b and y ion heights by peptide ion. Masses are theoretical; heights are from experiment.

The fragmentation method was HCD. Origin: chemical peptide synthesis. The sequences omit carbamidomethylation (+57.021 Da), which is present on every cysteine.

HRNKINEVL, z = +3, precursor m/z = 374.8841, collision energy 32
132.102=100 = y1
231.170=5 = y2
268.656=11 = b4(2+)
294.167=20 = b2
325.198=12 = b5(2+)
382.220=41 = b6(2+)
408.210=19 = b3
446.741=94 = b7(2+)
496.275=9 = b8(2+)
536.305=21 = b4
649.389=14 = b5
763.432=11 = b6
892.475=6 = b7

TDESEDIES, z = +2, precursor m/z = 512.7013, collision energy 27
106.050=91 = y1
217.082=100 = b2
235.092=13 = y2
346.124=13 = b3
433.157=11 = b4
562.199=8 = b5
677.226=86 = b6
790.310=29 = b7

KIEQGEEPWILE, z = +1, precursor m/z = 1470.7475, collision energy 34
371.229=13 = b3
499.287=12 = b4
556.309=7 = b5
657.361=37 = y5
685.352=33 = b6
786.403=34 = y6
814.394=100 = b7
911.447=10 = b8
1097.526=11 = b9
1210.610=11 = b10
1323.694=4 = b11